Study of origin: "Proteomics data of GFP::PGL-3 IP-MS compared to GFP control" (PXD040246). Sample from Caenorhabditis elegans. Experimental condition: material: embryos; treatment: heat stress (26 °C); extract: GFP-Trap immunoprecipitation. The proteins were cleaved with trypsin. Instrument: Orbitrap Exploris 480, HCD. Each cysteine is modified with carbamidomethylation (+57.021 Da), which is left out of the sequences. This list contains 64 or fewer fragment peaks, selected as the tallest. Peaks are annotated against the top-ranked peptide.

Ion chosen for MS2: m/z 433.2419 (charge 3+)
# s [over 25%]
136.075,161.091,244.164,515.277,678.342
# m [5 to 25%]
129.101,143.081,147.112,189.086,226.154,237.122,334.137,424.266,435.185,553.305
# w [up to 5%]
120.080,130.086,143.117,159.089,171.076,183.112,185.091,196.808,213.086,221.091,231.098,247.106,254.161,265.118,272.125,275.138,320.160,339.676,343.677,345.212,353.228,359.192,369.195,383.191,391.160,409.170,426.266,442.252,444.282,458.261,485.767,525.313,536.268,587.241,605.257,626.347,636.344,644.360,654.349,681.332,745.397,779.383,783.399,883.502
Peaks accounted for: 129.101 [y1-18]; 130.086 [y1-17]; 147.112 [y1]; 226.154 [y2-18]; 244.164 [y2]; 254.161 [b2]; 345.212 [y3]; 353.228 [b3]; 383.191 [b7-18^2]; 424.266 [b4]; 426.266 [y4-18]; 444.282 [y4]; 525.313 [a5]; 553.305 [b5]; 626.347 [y6-18]; 636.344 [b6-18]; 644.360 [y6]; 654.349 [b6]; 745.397 [y7]; 783.399 [b7]
Possible peptides:
1) RPVAETEAVTPK	secure
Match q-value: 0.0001 | Neutral mass: 1296.704 Da | Order taken from the database: R1-P2